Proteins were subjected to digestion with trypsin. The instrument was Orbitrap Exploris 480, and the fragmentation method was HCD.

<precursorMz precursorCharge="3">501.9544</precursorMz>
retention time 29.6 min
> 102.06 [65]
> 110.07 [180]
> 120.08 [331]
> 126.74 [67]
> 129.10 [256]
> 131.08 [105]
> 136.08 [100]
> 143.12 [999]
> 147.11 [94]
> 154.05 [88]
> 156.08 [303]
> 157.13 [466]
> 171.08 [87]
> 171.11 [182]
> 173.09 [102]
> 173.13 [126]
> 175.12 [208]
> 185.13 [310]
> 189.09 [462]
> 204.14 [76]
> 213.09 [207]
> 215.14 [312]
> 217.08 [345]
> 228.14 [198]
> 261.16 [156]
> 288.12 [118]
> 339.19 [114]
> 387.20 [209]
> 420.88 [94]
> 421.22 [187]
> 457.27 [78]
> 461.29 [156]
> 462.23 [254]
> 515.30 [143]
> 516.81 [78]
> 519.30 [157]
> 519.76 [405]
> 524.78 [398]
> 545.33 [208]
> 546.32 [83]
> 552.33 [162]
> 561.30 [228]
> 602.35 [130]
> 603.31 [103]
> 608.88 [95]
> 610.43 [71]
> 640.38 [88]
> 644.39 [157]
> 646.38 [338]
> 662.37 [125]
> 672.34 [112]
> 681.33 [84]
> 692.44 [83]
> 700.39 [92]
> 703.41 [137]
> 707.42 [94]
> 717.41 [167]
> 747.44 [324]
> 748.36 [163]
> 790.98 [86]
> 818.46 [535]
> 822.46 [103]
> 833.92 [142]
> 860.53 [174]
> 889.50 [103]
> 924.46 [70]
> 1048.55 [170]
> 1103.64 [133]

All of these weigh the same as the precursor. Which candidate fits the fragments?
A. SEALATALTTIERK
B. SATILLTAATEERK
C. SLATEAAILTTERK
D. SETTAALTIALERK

Selected: A, SEALATALTTIERK. Matching the b and y ions to the spectrum gives 10 for A, 2 for B, 3 for C and 3 for D.

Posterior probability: 0.99
Interpreted peaks: 102.06 = imm. E, 129.10 = y1-H2O, 147.11 = y1, 189.09 = a2, 217.08 = b2, 288.12 = b3, 457.27 = y8-H2O++, 516.81 = y9++, 552.33 = y10++, 608.88 = y11++, 644.39 = y12++, 700.39 = y13-NH3++, 747.44 = y6, 860.53 = y7, 1103.64 = y10
Likely also present: ELPDPEDFVTGKR (3+, m/z 501.59): 175.12 = y1, 461.29 = y4, 707.42 = y6, 822.46 = y7, 1048.55 = y9